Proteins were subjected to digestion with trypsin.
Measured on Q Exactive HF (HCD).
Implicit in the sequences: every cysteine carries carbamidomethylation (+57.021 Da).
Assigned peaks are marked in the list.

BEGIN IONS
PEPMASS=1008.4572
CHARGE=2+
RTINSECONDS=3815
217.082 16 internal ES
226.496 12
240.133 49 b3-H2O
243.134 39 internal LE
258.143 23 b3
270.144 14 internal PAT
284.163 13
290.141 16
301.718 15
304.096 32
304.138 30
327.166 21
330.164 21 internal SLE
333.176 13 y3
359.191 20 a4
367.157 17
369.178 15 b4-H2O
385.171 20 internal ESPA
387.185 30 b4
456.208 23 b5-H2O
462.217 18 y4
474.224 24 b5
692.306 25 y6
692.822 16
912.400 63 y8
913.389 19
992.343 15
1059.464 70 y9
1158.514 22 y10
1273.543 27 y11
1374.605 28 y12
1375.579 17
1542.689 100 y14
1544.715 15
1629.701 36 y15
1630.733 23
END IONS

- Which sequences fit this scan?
  GSLESPATDVFGYTEEGEK
P(correct): 99%